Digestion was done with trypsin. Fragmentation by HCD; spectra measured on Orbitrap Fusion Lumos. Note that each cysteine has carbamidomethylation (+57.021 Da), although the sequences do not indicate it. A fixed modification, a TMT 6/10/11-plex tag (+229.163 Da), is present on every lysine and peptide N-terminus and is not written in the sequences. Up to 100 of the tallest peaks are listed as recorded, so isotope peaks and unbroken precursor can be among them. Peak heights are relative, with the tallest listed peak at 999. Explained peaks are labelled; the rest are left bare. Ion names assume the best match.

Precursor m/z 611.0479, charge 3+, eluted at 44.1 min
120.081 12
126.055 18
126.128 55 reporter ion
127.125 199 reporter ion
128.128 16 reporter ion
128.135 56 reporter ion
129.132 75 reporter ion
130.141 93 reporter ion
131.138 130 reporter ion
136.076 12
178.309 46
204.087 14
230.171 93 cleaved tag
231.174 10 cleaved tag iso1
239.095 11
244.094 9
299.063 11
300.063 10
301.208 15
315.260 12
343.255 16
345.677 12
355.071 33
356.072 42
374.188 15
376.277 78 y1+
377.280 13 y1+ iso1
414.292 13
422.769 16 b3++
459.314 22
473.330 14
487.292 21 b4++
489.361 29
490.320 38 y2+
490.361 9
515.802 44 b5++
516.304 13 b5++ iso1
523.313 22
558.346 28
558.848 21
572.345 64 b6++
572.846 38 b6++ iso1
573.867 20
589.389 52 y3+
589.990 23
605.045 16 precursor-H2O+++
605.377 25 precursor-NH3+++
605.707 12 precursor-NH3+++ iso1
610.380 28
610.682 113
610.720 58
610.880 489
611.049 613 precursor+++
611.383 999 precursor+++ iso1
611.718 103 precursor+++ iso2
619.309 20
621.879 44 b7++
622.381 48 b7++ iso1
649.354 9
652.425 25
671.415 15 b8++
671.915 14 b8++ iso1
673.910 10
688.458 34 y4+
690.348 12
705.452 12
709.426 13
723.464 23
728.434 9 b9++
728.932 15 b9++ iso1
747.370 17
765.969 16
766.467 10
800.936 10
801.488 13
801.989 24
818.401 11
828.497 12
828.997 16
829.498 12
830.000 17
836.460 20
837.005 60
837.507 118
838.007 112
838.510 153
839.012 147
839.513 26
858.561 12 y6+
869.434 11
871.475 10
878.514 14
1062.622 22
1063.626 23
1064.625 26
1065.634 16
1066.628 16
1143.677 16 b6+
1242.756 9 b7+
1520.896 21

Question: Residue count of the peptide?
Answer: 10 residues in total.

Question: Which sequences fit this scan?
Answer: KQEEGIVVNK (99%)